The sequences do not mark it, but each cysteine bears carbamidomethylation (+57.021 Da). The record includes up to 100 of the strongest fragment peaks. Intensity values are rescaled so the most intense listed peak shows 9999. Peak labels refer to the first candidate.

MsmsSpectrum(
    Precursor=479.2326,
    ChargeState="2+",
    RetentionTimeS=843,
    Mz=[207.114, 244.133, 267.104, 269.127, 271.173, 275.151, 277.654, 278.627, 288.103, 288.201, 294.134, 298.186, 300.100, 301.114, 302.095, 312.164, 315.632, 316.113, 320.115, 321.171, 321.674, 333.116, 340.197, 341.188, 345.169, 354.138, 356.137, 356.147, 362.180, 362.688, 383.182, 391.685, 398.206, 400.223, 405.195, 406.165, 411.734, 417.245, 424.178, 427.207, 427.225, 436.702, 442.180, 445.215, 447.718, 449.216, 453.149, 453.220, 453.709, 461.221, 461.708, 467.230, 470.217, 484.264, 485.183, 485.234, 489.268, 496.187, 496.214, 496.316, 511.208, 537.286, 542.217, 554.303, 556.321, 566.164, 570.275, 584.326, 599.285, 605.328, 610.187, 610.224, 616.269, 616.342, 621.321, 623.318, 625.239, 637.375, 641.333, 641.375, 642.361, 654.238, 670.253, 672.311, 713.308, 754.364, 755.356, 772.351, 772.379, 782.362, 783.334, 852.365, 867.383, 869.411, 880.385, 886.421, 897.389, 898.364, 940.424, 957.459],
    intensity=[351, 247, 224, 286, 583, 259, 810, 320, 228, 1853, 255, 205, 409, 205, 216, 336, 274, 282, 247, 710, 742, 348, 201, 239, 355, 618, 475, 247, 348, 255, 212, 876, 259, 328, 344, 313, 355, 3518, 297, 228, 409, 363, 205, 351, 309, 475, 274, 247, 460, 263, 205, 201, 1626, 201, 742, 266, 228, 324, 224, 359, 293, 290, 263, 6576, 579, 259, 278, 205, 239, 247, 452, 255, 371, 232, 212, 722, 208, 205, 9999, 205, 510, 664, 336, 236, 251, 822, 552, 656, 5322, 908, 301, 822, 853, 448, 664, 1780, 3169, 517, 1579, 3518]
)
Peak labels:
288.201  y2
417.245  y3
554.303  y4
277.654  y4²⁺
641.333  y5
321.171  y5²⁺
772.379  y6
886.421  y7
670.253  b6
783.334  b7
271.173  y2-NH3
400.223  y3-NH3
537.286  y4-NH3
623.318  y5-H2O
312.164  y5-H2O²⁺
754.364  y6-H2O
755.356  y6-NH3
300.100  b3-NH3
957.459  prec
354.138  internal SHE
356.137  internal MSH
485.183  internal MSHE
What it could be:
#1 ANMSHELR (fair)
#2 ANMSHEIR (speculative)
The I/L forms fit the peaks equally well.
Precursor neutral mass: 956.451 Da

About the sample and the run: The biological source of the sample is Caulobacter vibrioides NA1000. Experimental condition: strain: NA1000; material: whole cells. The proteins had been digested by trypsin. Mass spectrometer: timsTOF Pro.